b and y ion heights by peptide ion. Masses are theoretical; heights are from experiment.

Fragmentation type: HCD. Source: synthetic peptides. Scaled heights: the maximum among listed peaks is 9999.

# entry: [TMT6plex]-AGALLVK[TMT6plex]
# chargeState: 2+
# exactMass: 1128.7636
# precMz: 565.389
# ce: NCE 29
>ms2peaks
add_peak(301.2073, 5400) b1
add_peak(358.2288, 2600) b2
add_peak(376.2757, 9999) y1
add_peak(429.2659, 5497) b3
add_peak(475.3441, 6298) y2
add_peak(542.3500, 8100) b4
add_peak(588.4282, 7099) y3
add_peak(655.4340, 7299) b5
add_peak(701.5123, 5200) y4
add_peak(754.5024, 6298) b6
add_peak(772.5494, 1000) y5
add_peak(829.5709, 6498) y6
END

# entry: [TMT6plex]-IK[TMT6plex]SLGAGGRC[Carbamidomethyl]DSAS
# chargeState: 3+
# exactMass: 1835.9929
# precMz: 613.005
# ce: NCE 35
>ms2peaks
add_peak(106.0499, 2068) y1
add_peak(177.0870, 1379) y2
add_peak(343.2543, 3104) b1
add_peak(350.7597, 5517) b2++
add_peak(394.2757, 7928) b3++
add_peak(450.8178, 9999) b4++
add_peak(479.3285, 4827) b5++
add_peak(514.8470, 4827) b6++
add_peak(543.3578, 3792) b7++
add_peak(571.8685, 3447) b8++
add_peak(649.9191, 1034) b9++
add_peak(747.8802, 7238) y13++
add_peak(787.4479, 1034) b11++
add_peak(809.3206, 2413) y8
add_peak(830.9639, 1723) b12++
add_peak(866.4824, 1034) b13++
add_peak(880.3577, 1723) y9
add_peak(937.3792, 7238) y10
add_peak(1050.4633, 1723) y11
add_peak(1137.4954, 2068) y12
END

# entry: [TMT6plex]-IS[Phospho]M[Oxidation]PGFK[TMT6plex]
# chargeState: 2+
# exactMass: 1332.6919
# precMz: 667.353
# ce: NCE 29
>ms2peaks
add_peak(343.2543, 4599) b1
add_peak(376.2757, 2199) y1
add_peak(510.2526, 2900) b2
add_peak(523.3442, 700) y2
add_peak(580.3656, 700) y3
add_peak(657.2880, 1300) b3
add_peak(677.4184, 9999) y4
add_peak(824.4538, 2700) y5
add_peak(991.4521, 400) y6
END

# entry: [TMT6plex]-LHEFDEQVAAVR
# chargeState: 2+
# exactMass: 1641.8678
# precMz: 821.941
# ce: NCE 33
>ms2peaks
add_peak(175.1190, 9101) y1
add_peak(343.2543, 9999) b1
add_peak(480.3132, 3601) b2
add_peak(564.7798, 8900) b7++
add_peak(609.3558, 3701) b3
add_peak(614.3140, 4599) b8++
add_peak(643.3886, 1999) y6
add_peak(649.8326, 2099) b9++
add_peak(650.8177, 1400) y11++
add_peak(772.4312, 9901) y7
add_peak(871.4511, 5800) b5
add_peak(887.4581, 1800) y8
add_peak(1000.4937, 1899) b6
add_peak(1034.5265, 5400) y9
add_peak(1128.5522, 1800) b7
add_peak(1163.5691, 4399) y10
add_peak(1298.6578, 1400) b9
add_peak(1300.6281, 9901) y11
END

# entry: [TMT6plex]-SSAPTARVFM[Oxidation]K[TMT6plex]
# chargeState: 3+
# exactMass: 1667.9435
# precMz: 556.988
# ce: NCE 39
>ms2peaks
add_peak(317.2022, 2400) b1
add_peak(335.6934, 800) y3++
add_peak(376.2757, 5200) y1
add_peak(404.2343, 2800) b2
add_peak(450.7587, 6401) b7++
add_peak(475.2714, 9999) b3
add_peak(500.2929, 1200) b8++
add_peak(523.3112, 1999) y2
add_peak(573.8271, 1200) b9++
add_peak(597.8469, 800) y8++
add_peak(647.3448, 800) b10++
add_peak(670.3796, 1999) y3
add_peak(673.3718, 3601) b5
add_peak(676.8815, 800) y10++
add_peak(744.4089, 1999) b6
add_peak(769.4479, 800) y4
END

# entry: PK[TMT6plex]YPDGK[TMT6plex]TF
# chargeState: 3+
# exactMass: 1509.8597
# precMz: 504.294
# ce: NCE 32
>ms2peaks
add_peak(166.0863, 700) y1
add_peak(228.1626, 500) b2++
add_peak(267.1339, 600) y2
add_peak(309.6943, 1300) b3++
add_peak(358.2206, 400) b4++
add_peak(415.7341, 1100) b5++
add_peak(444.2448, 100) b6++
add_peak(447.2502, 7699) y6++
add_peak(455.3179, 9999) b2
add_peak(528.7818, 1400) y7++
add_peak(618.3813, 6098) b3
add_peak(622.8738, 900) b7++
add_peak(624.3918, 800) y3
add_peak(681.4133, 6000) y4
add_peak(707.4108, 1899) y8++
add_peak(796.4402, 6498) y5
add_peak(830.4610, 300) b5
add_peak(893.4930, 8598) y6
add_peak(1056.5563, 300) y7
END

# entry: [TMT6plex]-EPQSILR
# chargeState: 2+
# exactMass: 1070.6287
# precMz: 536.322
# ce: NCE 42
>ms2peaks
add_peak(175.1190, 9999) y1
add_peak(288.2030, 800) y2
add_peak(357.2189, 300) y6++
add_peak(359.2128, 6699) b1
add_peak(401.2871, 400) y3
add_peak(456.2656, 500) b2
add_peak(488.3191, 900) y4
add_peak(584.3242, 1999) b3
add_peak(616.3777, 400) y5
add_peak(671.3562, 5200) b4
add_peak(713.4304, 7699) y6
add_peak(784.4402, 1800) b5
add_peak(897.5243, 700) b6
END

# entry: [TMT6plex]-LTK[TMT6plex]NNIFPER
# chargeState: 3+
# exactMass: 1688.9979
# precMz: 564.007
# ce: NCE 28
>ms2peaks
add_peak(175.1190, 9999) y1
add_peak(343.2543, 1100) b1
add_peak(401.2143, 900) y3
add_peak(401.2836, 900) b3++
add_peak(444.3019, 500) b2
add_peak(458.3050, 1000) b4++
add_peak(515.3265, 3999) b5++
add_peak(548.2827, 1200) y4
add_peak(571.8685, 6498) b6++
add_peak(623.8589, 500) y8++
add_peak(645.4027, 8700) b7++
add_peak(661.3668, 400) y5
add_peak(674.3828, 1800) y9++
add_peak(758.4504, 8197) b9++
add_peak(775.4097, 300) y6
add_peak(889.4526, 200) y7
END

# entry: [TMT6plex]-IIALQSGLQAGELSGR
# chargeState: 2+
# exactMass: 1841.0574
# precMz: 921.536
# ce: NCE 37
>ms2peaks
add_peak(175.1190, 1400) y1
add_peak(232.1404, 600) y2
add_peak(319.1725, 800) y3
add_peak(343.2543, 9999) b1
add_peak(432.2565, 2199) y4
add_peak(456.3383, 6201) b2
add_peak(527.3754, 6699) b3
add_peak(561.2991, 200) y5
add_peak(618.3206, 900) y6
add_peak(640.4595, 3000) b4
add_peak(689.3577, 1100) y7
add_peak(768.5181, 1999) b5
add_peak(817.4163, 700) y8
add_peak(855.5501, 800) b6
add_peak(912.5716, 1700) b7
add_peak(930.5003, 400) y9
add_peak(987.5218, 1400) y10
add_peak(1025.6556, 900) b8
add_peak(1074.5538, 2500) y11
add_peak(1153.7142, 500) b9
add_peak(1202.6124, 1999) y12
add_peak(1224.7513, 200) b10
add_peak(1281.7728, 100) b11
add_peak(1315.6964, 1999) y13
add_peak(1386.7335, 3200) y14
add_peak(1410.8154, 300) b12
add_peak(1499.8176, 3200) y15
add_peak(1667.9530, 300) b15
END

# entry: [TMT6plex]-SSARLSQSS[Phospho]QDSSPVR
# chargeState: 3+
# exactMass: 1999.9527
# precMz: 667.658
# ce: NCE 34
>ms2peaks
add_peak(175.1190, 9599) y1
add_peak(316.1899, 2300) b4++
add_peak(317.2022, 700) b1
add_peak(371.2401, 1899) y3
add_peak(404.2343, 300) b2
add_peak(416.2479, 900) b6++
add_peak(458.2722, 1200) y4
add_peak(475.2714, 900) b3
add_peak(480.2772, 1600) b7++
add_peak(523.7932, 1200) b8++
add_peak(545.3042, 9999) y5
add_peak(660.3311, 1600) y6
add_peak(728.8351, 1100) b11++
add_peak(788.3897, 1800) y7
END

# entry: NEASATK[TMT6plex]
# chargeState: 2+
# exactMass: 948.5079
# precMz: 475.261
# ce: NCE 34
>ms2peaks
add_peak(244.0928, 9198) b2
add_peak(315.1299, 3798) b3
add_peak(376.2757, 4899) y1
add_peak(477.3234, 7099) y2
add_peak(548.3605, 5200) y3
add_peak(635.3926, 9999) y4
add_peak(706.4297, 8900) y5
END

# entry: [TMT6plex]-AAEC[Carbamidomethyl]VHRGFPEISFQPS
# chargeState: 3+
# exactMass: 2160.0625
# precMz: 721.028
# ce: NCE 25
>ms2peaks
add_peak(106.0499, 200) y1
add_peak(203.1026, 9999) y2
add_peak(331.1612, 300) y3
add_peak(527.2767, 100) b7++
add_peak(629.3217, 800) b9++
add_peak(742.3693, 1000) b11++
add_peak(798.9113, 1200) b12++
add_peak(842.4274, 1400) b13++
add_peak(915.9615, 1400) b14++
add_peak(979.9908, 5000) b15++
END

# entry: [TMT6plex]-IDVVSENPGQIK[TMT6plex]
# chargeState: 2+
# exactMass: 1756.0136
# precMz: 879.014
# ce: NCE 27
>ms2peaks
add_peak(343.2543, 3798) b1
add_peak(376.2757, 7797) y1
add_peak(458.2812, 8998) b2
add_peak(489.3598, 2400) y2
add_peak(557.3496, 5400) b3
add_peak(617.4184, 600) y3
add_peak(656.4180, 6699) b4
add_peak(674.4398, 700) y4
add_peak(743.4501, 1700) b5
add_peak(771.4926, 9999) y5
add_peak(872.4927, 4199) b6
add_peak(885.5355, 4899) y6
add_peak(986.5356, 6298) b7
add_peak(1014.5781, 1300) y7
add_peak(1101.6101, 3501) y8
add_peak(1200.6786, 2400) y9
add_peak(1268.6685, 1500) b10
add_peak(1299.7469, 2700) y10
add_peak(1381.7524, 1200) b11
add_peak(1414.7739, 1400) y11
END

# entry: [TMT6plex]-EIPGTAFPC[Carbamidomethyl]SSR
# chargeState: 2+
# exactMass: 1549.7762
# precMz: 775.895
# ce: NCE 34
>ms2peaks
add_peak(175.1190, 900) y1
add_peak(349.1830, 400) y3
add_peak(359.2128, 8900) b1
add_peak(472.2969, 6601) b2
add_peak(540.2505, 500) y10++
add_peak(569.3496, 400) b3
add_peak(606.2664, 1100) y5
add_peak(626.3711, 300) b4
add_peak(727.4188, 400) b5
add_peak(753.3348, 500) y6
add_peak(798.4559, 1300) b6
add_peak(824.3719, 400) y7
add_peak(925.4196, 300) y8
add_peak(945.5243, 1600) b7
add_peak(982.4411, 700) y9
add_peak(1079.4939, 9999) y10
add_peak(1192.5779, 1700) y11
END